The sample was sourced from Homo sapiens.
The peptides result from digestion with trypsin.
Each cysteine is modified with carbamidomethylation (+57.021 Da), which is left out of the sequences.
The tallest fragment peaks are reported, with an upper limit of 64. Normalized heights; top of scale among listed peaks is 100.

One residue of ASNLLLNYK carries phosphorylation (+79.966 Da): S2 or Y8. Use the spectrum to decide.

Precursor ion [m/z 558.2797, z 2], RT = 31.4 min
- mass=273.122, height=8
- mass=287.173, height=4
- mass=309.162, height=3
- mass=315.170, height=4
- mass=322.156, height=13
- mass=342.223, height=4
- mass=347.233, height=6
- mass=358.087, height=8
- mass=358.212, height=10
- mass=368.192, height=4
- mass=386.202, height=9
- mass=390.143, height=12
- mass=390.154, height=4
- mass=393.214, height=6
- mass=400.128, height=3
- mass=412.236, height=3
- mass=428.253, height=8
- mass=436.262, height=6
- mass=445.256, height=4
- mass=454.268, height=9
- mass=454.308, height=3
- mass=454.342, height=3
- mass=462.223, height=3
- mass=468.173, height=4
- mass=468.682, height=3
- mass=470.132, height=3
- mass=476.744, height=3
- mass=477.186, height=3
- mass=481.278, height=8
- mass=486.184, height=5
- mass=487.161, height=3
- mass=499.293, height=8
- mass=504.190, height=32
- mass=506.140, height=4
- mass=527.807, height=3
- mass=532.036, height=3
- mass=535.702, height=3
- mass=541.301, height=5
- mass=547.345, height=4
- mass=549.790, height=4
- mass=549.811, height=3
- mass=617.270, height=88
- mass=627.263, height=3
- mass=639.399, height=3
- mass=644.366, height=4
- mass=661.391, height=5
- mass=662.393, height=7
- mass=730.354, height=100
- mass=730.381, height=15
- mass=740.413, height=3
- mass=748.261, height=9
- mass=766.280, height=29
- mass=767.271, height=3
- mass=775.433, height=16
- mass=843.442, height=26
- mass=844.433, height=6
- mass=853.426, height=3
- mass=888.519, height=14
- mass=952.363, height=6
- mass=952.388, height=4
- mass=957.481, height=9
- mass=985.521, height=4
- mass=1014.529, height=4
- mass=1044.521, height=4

y3 at 504.190, y4 at 617.270 and y5 at 730.354 can be matched with the modification on Y8, but not with it on S2. Y8 bears the modification, and the peptide is ASNLLLNY(ph)K.

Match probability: 0.99
Labelled peaks:
y2: 390.14
y3: 504.19
y4: 617.27
y5: 730.35
y6: 843.44
y7: 957.48
y8: 1044.52
b3: 273.12
b4: 386.20
b5: 499.29
y3-NH3: 487.16
b4-H2O: 368.19
b5-H2O: 481.28
a4: 358.21
int(SNLL): 428.25